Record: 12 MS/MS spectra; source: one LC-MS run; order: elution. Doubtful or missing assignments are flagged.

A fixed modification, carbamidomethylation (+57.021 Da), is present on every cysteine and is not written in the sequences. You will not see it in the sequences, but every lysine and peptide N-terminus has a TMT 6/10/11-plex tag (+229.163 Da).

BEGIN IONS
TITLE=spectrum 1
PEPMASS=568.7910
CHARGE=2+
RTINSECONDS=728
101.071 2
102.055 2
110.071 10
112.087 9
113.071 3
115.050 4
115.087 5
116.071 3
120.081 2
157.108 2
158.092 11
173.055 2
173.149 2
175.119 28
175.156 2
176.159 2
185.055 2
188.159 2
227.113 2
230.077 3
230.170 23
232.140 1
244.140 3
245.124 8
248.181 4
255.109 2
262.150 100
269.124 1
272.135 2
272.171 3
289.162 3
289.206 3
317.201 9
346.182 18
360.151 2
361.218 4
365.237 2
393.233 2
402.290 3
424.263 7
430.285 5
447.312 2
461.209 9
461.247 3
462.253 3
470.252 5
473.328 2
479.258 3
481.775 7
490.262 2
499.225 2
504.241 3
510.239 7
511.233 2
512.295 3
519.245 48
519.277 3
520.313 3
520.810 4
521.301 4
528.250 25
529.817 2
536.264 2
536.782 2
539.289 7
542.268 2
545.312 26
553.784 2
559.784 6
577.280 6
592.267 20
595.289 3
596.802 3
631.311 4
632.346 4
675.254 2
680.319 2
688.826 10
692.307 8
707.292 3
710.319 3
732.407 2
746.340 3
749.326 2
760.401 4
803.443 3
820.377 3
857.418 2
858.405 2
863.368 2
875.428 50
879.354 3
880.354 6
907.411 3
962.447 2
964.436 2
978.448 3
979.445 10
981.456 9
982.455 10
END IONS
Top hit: SIDSQDSR
How sure: 99%
Formula: C42[13C]4H78N13[15N]O19; Monoisotopic mass: 1135.5672 Da; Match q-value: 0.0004
Peaks accounted for: y2 262.150, b6 875.428, y1 175.119, b3 545.312, cleaved tag 230.170, y5 592.267, y1-17 158.092, imm(R-17) 112.087, b1 317.201, y2-17 245.124, precursor-18^2 559.784, b2 430.285, b5 760.401, b4 632.346, y7 820.377, y6 707.292, a2 402.290, a1 289.206, y2-18 244.140, b6-17 858.405, a5 732.407, y1-18 157.108, imm(Q) 101.071, y3-17 360.151, b6-18 857.418

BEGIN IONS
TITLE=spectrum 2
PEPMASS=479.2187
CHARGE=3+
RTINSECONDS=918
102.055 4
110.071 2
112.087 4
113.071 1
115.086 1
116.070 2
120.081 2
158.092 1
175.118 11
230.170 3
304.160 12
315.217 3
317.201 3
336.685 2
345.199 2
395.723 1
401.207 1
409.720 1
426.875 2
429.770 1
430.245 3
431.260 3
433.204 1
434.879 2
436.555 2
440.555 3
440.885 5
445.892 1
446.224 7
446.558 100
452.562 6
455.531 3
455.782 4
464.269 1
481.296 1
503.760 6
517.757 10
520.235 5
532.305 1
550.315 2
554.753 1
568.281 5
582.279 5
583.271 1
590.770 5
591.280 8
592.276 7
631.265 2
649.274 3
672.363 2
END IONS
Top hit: SFS(+79.97)RESEER
How sure: 98%
Formula: C53[13C]4H92N16[15N]O24P; Monoisotopic mass: 1434.6343 Da; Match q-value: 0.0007
Peaks accounted for: precursor-98^3 446.558, y2 304.160, y1 175.118, b7-98^2 517.757, y4 520.235, b8-98^2 582.279, imm(E) 102.055, imm(R-17) 112.087, y5 649.274, cleaved tag 230.170, b1 317.201, b3 631.265, b4-98^2 345.199, imm(F) 120.081, y3 433.204, y1-17 158.092, b5-98^2 409.720, b2 464.269

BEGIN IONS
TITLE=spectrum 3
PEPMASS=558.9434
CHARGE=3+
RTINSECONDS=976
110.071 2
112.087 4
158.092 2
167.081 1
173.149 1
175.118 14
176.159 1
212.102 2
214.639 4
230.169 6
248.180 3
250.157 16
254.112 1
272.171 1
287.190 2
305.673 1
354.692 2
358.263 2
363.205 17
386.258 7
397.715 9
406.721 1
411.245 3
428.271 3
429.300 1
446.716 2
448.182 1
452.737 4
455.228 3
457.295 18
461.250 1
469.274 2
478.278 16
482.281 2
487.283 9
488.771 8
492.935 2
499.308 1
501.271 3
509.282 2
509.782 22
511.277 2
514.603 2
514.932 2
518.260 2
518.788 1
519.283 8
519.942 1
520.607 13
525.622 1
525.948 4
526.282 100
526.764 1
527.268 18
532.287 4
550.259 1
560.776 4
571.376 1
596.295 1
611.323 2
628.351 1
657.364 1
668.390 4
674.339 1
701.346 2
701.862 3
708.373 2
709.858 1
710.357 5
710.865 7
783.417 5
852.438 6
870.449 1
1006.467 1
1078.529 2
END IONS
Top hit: GVAPNDS(+79.97)PEAPRR
How sure: 99%
Formula: C64[13C]4H113N21[15N]O25P; Monoisotopic mass: 1673.8089 Da; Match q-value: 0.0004
Peaks accounted for: precursor-98^3 526.282, b3 457.295, y6^2 363.205, y4^2 250.157, y1 175.118, y7-98^2 397.715, b2 386.258, cleaved tag 230.169, b7-98 852.438, b6 783.417, imm(R-17) 112.087, y10-98^2 560.776, b5 668.390, y3^2 214.639, y8-98^2 455.228, y3 428.271, b12-98^2 701.862, y3-17 411.245, a2 358.263, y4-17 482.281, y5-17 611.323, int. PN 212.102, b1 287.190, y1-17 158.092, y6-17^2 354.692, b9-98 1078.529, y6-17 708.373, y4 499.308, y11-98^2 596.295, a3 429.300, y5-18^2 305.673, y5 628.351

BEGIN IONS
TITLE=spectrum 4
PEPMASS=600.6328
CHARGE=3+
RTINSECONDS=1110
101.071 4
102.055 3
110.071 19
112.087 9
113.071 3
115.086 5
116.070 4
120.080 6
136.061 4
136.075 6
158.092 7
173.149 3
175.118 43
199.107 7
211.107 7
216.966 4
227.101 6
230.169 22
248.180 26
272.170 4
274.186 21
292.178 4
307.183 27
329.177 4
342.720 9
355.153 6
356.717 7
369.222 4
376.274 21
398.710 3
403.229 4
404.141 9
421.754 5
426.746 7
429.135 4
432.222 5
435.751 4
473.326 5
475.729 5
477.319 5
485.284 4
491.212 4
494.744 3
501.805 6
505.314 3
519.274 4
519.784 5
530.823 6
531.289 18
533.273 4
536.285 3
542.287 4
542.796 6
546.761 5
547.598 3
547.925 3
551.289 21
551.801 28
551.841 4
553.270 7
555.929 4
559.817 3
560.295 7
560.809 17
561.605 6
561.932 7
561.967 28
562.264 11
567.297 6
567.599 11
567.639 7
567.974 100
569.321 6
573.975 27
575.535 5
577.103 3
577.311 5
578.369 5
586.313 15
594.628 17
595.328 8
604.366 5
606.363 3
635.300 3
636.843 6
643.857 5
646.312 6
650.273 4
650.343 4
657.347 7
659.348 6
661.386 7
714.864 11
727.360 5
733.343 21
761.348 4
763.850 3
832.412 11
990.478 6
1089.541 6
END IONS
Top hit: RTGS(+79.97)VGTVSDQEVR
How sure: 95%
Competing matches: RT(+79.97)GSVGTVSDQEVR (prob. 5%)
Formula: C67[13C]4H124N22[15N]O29P; Monoisotopic mass: 1798.8777 Da
Peaks accounted for, assuming the first: precursor-98^3 567.974, y1 175.118, b4-98^2 307.183, cleaved tag 230.169, y6 733.343, y2 274.186, y4 531.289, precursor-18^3 594.628, b10-98^2 586.313, b12-98^2 714.864, y7 832.412, imm(R-17) 112.087, b5-98^2 356.717, y1-17 158.092, y9 990.478, y5 646.312, y10 1089.541, b7-18^2 475.729, b11-98^2 650.343, b7-98^2 435.751, imm(Q) 101.071, b8-98^2 485.284, y3 403.229, b10^2 635.300, imm(E) 102.055, b12^2 763.850

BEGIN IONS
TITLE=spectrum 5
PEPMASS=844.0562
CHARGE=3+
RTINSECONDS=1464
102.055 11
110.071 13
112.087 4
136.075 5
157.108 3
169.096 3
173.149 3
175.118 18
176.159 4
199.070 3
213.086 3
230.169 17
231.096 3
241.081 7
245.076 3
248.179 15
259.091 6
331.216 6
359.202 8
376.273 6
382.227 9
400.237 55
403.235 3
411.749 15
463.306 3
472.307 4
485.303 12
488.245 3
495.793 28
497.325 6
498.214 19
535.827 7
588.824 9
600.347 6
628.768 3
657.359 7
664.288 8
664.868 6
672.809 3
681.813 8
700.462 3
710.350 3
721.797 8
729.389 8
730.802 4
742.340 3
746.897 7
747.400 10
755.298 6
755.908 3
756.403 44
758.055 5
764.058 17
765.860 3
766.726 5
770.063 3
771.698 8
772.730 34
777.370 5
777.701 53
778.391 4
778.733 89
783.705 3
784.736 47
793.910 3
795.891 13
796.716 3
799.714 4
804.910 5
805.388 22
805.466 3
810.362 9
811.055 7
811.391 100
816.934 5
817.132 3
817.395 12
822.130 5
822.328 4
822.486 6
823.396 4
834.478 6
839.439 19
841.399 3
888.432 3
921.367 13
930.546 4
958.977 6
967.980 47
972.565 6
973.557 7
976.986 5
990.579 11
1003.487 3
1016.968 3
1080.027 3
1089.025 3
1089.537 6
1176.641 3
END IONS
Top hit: TS(+79.97)PCPS(+79.97)PTHGEPAPPIRPSR
How sure: 95%
Formula: C99[13C]4H167N30[15N]O37P2S; Monoisotopic mass: 2529.1440 Da; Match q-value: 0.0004
Peaks accounted for: precursor-98^3 811.391, b2-98 400.237, y18-98^2 967.980, y14^2 756.403, y9^2 495.793, b2 498.214, y16-98^2 839.439, y1 175.118, cleaved tag 230.169, y7^2 411.749, b6-98 921.367, imm(H) 110.071, y9 990.579, imm(E) 102.055, y14-18^2 747.400, y11^2 588.824, b11-98^2 721.797, y3 359.202, y12^2 657.359, y9-17 973.557, b1 331.216, y7 822.486, b4 755.298, y9-18 972.565, imm(R-17) 112.087, y18^2 1016.968, y1-18 157.108, y11 1176.641, b9-98^2 628.768, y7-17^2 403.235, y16^2 888.432, y7-17 805.466, int. PA 169.096

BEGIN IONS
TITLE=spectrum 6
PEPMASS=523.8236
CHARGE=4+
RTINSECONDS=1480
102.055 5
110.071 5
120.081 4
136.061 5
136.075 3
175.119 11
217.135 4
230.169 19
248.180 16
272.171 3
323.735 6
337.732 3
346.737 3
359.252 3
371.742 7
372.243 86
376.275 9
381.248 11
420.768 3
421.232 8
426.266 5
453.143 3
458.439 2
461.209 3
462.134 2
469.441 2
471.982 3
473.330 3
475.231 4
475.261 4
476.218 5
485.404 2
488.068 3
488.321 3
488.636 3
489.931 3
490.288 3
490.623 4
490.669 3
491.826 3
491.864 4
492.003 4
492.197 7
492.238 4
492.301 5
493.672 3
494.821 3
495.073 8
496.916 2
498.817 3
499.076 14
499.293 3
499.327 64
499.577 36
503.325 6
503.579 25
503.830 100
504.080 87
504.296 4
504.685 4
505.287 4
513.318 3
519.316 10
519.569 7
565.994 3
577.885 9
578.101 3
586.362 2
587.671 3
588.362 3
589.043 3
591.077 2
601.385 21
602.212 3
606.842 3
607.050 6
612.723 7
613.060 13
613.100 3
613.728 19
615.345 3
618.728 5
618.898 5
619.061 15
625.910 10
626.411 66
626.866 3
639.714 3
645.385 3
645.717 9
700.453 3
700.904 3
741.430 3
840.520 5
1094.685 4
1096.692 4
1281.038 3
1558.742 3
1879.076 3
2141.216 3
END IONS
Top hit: SKS(+79.97)PPKVPQK
How sure: 95%
Formula: C81[13C]16H167N18[15N]4O25P; Monoisotopic mass: 2091.2629 Da; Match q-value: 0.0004
Peaks accounted for: b3-98^2 372.243, y7^2 626.411, precursor-98^4 499.327, precursor-98^4 13C 499.577, y3 601.385, cleaved tag 230.169, precursor-18^4 519.316, y1 376.275, y6^2 577.885, b3^2 421.232, precursor-17^4 519.569, b2^2 337.732, y4 700.453, y8-18^2 700.904, y1-17 359.252, b4-98^2 420.768

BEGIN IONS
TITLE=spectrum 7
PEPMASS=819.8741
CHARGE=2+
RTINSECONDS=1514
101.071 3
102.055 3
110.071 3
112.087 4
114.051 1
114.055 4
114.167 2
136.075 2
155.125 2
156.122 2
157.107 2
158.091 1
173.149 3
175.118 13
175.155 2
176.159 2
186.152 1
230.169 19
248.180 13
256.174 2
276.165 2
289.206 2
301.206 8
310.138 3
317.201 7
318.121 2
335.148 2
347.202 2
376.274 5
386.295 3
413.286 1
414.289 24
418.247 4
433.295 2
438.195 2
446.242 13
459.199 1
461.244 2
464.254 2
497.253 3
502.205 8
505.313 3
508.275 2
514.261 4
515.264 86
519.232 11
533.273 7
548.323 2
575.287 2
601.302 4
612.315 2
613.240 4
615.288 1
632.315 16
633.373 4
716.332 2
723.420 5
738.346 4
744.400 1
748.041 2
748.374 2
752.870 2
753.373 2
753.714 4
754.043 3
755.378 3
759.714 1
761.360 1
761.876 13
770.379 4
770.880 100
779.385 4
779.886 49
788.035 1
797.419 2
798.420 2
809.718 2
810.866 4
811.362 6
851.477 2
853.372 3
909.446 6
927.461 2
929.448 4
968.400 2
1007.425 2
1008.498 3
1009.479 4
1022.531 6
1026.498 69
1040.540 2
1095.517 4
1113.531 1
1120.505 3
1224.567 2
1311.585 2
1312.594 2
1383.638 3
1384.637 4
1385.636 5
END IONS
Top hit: SES(+79.97)PPAELPSCR
How sure: 99%
Formula: C62[13C]4H109N17[15N]O26PS; Monoisotopic mass: 1637.7323 Da; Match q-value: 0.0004
Peaks accounted for: precursor-98^2 770.880, b3-98 515.264, y9 1026.498, cleaved tag 230.169, y5 632.315, y1 175.118, b2 446.242, y4 519.232, y4-17 502.205, b1 317.201, b7-98 909.446, b8-98 1022.531, precursor-17^2 811.362, y8 929.448, precursor-18^2 810.866, a2 418.247, y10-98 1095.517, b3 613.240, y9-17 1009.479, imm(R-17) 112.087, b8 1120.505, imm(E) 102.055, b7 1007.425, y11-98 1224.567, a1 289.206, y2 335.148, y2-17 318.121, y1-18 157.107, b4-98 612.315, int. PPAEL 508.275, y1-17 158.091, y5-17 615.288, y6 761.360

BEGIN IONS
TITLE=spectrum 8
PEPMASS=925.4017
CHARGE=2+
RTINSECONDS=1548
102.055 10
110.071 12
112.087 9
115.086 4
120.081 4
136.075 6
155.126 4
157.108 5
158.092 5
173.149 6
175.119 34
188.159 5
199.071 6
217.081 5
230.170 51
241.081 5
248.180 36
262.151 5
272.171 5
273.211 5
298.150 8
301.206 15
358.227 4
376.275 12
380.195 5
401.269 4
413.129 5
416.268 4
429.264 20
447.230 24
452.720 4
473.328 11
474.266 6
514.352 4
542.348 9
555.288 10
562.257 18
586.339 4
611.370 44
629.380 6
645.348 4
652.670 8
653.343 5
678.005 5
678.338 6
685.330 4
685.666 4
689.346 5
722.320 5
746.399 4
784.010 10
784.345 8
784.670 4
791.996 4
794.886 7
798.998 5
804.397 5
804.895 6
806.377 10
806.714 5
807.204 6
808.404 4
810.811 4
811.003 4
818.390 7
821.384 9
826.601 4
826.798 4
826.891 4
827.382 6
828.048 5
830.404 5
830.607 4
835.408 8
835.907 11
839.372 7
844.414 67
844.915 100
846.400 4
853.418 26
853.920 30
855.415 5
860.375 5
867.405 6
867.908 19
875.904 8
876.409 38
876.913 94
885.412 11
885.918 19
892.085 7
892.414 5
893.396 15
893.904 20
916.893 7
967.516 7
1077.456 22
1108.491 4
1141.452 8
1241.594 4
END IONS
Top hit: AQLS(+79.97)PGM(+15.99)YDDSNAR
How sure: 99%
Formula: C70[13C]4H118N20[15N]O30PS; Monoisotopic mass: 1848.7916 Da; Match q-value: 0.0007
Peaks accounted for: cleaved tag 230.170, b4-98 611.370, precursor-98^2 876.409, y1 175.119, y4 447.230, y10-64 1077.456, b2 429.264, precursor-64^2 13C 893.904, y5 562.257, b1 301.206, precursor-64^2 893.396, b3 542.348, imm(R-17) 112.087, y10 1141.452, precursor-17^2 916.893, imm(Y) 136.075, a1 273.211, y1-18 157.108, y1-17 158.092, a2 401.269, b6-17 846.400, a3 514.352

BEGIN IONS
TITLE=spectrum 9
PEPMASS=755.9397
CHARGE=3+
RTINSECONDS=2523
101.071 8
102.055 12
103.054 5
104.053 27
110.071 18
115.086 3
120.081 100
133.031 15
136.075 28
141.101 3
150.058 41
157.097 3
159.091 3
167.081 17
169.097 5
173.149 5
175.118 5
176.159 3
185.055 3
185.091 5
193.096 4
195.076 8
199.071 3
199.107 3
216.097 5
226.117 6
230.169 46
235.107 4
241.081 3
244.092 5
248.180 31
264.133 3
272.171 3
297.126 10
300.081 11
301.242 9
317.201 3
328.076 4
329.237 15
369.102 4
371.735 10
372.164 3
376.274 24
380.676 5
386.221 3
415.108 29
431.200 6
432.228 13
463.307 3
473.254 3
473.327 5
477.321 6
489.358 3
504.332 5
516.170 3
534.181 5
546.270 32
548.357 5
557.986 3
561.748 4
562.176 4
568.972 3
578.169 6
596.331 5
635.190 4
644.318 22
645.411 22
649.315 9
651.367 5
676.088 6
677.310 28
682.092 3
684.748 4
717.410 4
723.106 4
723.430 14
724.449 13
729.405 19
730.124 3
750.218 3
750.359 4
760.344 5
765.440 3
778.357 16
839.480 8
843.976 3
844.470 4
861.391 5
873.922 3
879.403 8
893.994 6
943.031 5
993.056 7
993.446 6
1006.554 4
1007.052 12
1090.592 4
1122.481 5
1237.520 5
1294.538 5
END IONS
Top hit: SDNMTTNEDGYDS(+79.97)DDFM
How sure: 90%
Competing matches: SDNMTTNEDGY(+79.97)DSDDFM (prob. 10%)
Formula: C85[13C]4H130N20[15N]O42PS2; Monoisotopic mass: 2264.7966 Da
Peaks accounted for, assuming the first: imm(F) 120.081, cleaved tag 230.169, y1 150.058, b3 546.270, b4 677.310, imm(Y) 136.075, imm(M) 104.053, b5 778.357, b2 432.228, imm(E) 102.055, y2 297.126, a4 649.315, b6 879.403, b7 993.446, b6-18 861.391, b10 1294.538, b5-18 760.344, b8 1122.481, b9 1237.520, a5 750.359, b1 317.201

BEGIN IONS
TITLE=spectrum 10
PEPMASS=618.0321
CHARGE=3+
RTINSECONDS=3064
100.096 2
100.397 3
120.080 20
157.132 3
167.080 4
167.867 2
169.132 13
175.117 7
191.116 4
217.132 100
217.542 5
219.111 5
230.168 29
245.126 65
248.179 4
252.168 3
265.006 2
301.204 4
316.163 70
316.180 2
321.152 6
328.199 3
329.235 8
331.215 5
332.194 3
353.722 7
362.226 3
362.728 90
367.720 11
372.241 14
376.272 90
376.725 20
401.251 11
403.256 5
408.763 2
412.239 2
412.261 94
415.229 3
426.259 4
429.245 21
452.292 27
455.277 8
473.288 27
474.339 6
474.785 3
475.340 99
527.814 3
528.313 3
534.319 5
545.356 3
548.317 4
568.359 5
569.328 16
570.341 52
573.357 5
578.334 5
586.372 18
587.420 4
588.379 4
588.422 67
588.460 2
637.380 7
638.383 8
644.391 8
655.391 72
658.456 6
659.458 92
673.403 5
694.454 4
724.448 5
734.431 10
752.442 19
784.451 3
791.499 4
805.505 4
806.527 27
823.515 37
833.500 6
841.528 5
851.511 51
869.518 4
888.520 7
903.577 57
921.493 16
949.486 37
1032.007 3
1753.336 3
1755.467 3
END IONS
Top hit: AATLS(+79.97)PVPFALVK
How sure: 99%
Formula: C79[13C]8H145N16[15N]2O23P; Monoisotopic mass: 1851.0677 Da; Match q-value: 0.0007
Peaks accounted for: int. PF-28 217.132, y2 475.340, y4 659.458, y1 376.272, b5-98 655.391, int. PFA 316.163, y3 588.422, int. PF 245.126, y6 903.577, b7-98 851.511, b7 949.486, cleaved tag 230.168, b3 473.288, y5 806.527, y6^2 452.292, int. PFAL 429.245, imm(F) 120.080, b6-98 752.442, b4 586.372, a7 921.493, b2 372.241, b3-18 455.277, b4-18 568.359, int. FA 219.111, b1 301.204, int. FA-28 191.116, int. PFALV 528.313, int. FAL 332.194, int. VPFA 415.229

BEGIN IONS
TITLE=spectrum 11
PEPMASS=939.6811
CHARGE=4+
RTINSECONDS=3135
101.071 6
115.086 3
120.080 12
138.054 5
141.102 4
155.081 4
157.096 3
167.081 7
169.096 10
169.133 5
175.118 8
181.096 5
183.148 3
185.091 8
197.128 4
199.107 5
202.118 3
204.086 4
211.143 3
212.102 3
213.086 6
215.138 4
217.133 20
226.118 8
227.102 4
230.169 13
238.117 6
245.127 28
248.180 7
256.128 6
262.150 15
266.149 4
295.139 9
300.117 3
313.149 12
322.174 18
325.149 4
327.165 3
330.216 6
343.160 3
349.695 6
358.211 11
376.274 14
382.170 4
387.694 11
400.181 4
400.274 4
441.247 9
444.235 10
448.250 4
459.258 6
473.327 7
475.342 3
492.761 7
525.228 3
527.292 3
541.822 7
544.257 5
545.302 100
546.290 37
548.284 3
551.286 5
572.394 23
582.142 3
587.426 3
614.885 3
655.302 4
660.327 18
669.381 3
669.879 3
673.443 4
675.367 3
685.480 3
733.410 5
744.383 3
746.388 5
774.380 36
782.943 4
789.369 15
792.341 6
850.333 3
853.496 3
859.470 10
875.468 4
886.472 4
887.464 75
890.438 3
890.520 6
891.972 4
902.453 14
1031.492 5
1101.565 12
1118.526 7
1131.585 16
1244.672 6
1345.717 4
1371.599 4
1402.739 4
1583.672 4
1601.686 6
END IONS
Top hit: MGQPMLPFITGPASSPSQPDS(+79.97)SDSELEDPSVSR
How sure: 50%
Competing matches: MGQPMLPFITGPASSPSQPDSS(+79.97)DSELEDPSVSR (prob. 40%); MGQPMLPFITGPASS(+79.97)PSQPDSSDSELEDPSVSR (prob. 5%)
Peaks accounted for, assuming the first: y5 545.302, b6 887.464, b3 546.290, b5 774.380, int. PF 245.127, int. PF-28 217.133, y6 660.327, b8 1131.585, y7 789.369, y2 262.150, y8 902.453, cleaved tag 230.169, int. PSQ 313.149, imm(F) 120.080, int. LPF 358.211, int. PA 169.096, a6 859.470, int. PSQ-18 295.139, int. SP 185.091, int. QP 226.118, y1 175.118, y10 1118.526, int. SP-18 167.081, int. TGP 256.128, b9 1244.672, int. TGP-18 238.117, int. PD 213.086, int. PFIT 459.258, imm(Q) 101.071, y15-98 1601.686, a5 746.388, y9 1031.492, int. IT-18 197.128, b11 1402.739, int. PA-28 141.102, int. GP 155.081, y4 448.250, b10 1345.717, int. SPSQ 400.181, int. IT 215.138, int. SP-28 157.096, int. TGPA 327.165, int. PSQPD 525.228, int. PASS 343.160, int. LP 211.143, y15^2 850.333, y5-18 527.292, int. LP-28 183.148, int. DPS 300.117, int. PDS(+79.97)SD 582.142

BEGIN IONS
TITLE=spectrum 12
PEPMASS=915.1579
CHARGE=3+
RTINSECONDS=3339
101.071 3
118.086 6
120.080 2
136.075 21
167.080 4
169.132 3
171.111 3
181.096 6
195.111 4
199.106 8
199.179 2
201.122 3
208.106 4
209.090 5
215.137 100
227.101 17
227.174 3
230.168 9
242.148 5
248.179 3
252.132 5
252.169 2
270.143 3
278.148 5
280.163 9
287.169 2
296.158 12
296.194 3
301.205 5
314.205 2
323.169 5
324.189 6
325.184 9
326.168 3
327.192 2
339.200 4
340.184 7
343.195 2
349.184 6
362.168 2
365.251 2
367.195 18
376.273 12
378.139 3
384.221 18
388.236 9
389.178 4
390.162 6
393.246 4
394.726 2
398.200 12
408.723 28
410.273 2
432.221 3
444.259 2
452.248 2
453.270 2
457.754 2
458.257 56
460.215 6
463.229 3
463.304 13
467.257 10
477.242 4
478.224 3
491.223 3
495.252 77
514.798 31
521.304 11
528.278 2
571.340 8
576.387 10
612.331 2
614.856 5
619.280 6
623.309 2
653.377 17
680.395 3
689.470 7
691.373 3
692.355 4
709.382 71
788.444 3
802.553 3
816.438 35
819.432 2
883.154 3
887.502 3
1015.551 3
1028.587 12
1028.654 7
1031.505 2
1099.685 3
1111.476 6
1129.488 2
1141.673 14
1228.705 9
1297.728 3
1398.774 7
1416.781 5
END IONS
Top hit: ASPPAYVLLSSTPS(+79.97)LLQPPTAQPV
How sure: 85%
Competing matches: ASPPAYVLLSST(+79.97)PSLLQPPTAQPV (prob. 10%)
Formula: C120[13C]4H201N27[15N]O39P; Monoisotopic mass: 2742.4448 Da; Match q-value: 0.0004
Peaks accounted for, assuming the first: y2 215.137, int. PPTAQ 495.252, y7 709.382, b6 816.438, imm(Y) 136.075, int. PPTA 367.195, b5 653.377, b9 1141.673, b8 1028.587, int. PTAQ 398.200, int. PPT 296.158, y3-18 325.184, b2 388.236, cleaved tag 230.168, b10 1228.705, b12-18 1398.774, int. PS(+79.97)LLQ 619.280, y1 118.086, int. PTA-18 252.132, b12 1416.781, int. PPT-18 278.148, int. QPP 323.169, b1 301.205, y7-17 692.355, int. LQP 339.200, b11-18 1297.728, int. PTA 270.143, int. LLS-18 296.194, y3-17 326.168, int. PS(+79.97)LL 491.223, int. PS(+79.97)L 378.139, imm(Q) 101.071, y7-18 691.373, a6 788.444, y3 343.195, int. LLS 314.205, y6 612.331, int. PPAYV 528.278, y8-18 819.432

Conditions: Source species: Danio rerio. The study asks how loss of the fatty acid elongase elovl6 rewires lipid and glucose metabolism in zebrafish liver. Livers of wild-type and elovl6 knockout fish (three fish pooled per sample, three samples per genotype) were analysed by transcriptomics, TMT proteomics and TMT phosphoproteomics. These runs are high-pH fractions of one TMT-labelled, phosphopeptide-enriched pool holding both genotypes. Recorded for this sample: material: liver; extract: IMAC phosphopeptide enrichment; tmt mix: wild type and elovl6 knockout livers. Digest: trypsin. Acquired on Q Exactive Plus with HCD.